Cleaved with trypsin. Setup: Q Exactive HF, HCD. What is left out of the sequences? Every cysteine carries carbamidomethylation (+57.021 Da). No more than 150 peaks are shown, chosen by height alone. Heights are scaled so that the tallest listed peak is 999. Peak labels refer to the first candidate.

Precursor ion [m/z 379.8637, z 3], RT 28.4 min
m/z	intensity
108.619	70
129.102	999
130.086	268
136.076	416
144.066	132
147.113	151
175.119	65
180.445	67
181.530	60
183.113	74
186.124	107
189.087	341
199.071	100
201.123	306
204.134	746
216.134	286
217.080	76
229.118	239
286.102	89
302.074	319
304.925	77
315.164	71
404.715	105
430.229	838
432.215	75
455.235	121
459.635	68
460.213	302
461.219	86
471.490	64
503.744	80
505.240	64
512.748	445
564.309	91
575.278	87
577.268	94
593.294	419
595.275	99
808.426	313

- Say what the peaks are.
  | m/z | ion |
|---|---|
| 129.102 | y1-H2O |
| 130.086 | y1-NH3 |
| 136.076 | immonium Y |
| 147.113 | y1 |
| 186.124 | y2-H2O |
| 189.087 | internal TS |
| 199.071 | internal DT-H2O |
| 201.123 | a2 |
| 204.134 | y2 |
| 216.134 | internal SK |
| 217.080 | internal DT |
| 229.118 | b2 |
| 315.164 | y3-H2O |
| 404.715 | y7++ |
| 430.229 | y4 |
| 455.235 | y8++ |
| 503.744 | y9-H2O++ |
| 512.748 | y9++ |
| 575.278 | y5-H2O |
| 593.294 | y5 |
| 808.426 | y7 |

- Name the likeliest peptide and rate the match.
  IDTSKYPEGK (confidence 99%)